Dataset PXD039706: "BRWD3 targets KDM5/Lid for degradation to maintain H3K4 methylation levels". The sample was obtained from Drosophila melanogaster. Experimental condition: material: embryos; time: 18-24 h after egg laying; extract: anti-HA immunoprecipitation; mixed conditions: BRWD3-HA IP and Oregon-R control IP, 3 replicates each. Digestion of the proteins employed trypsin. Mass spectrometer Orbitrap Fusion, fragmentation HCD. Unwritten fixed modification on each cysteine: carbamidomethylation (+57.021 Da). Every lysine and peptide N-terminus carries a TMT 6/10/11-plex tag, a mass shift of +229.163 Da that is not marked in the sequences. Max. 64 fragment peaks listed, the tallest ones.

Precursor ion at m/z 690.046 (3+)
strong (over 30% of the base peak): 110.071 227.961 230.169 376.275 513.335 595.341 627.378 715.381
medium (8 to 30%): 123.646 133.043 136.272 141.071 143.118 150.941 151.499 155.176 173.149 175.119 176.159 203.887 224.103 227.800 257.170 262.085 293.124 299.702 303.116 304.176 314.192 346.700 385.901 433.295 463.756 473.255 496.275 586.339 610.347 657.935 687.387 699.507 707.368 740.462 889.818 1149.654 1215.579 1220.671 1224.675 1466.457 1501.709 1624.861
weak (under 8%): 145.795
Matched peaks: 376.275 [y1], 513.335 [y2], 257.170 [y2^2], 627.378 [y3], 314.192 [y3^2], 740.462 [y4], 473.255 [b2], 586.339 [b3], 715.381 [b4], 1215.579 [b9], 610.347 [y3-NH3], 687.387 [a4], 110.071 [imm(H)], 133.043 [imm(C(cam))], 230.169 [cleaved tag]
Best hit: DQLEPGCSVLLNHK
Match probability: 99%
Calculated monoisotopic mass: 2067.1189 Da; Explained intensity: 50%; Bonds covered: 8 of 13; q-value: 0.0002; Protein match: 26S proteasome regulatory subunit 4 (Rpt2, P48601); Location: 141-154; Neutral mass: 2067.116 Da; Order taken from the database: D1-Q2, P5-V9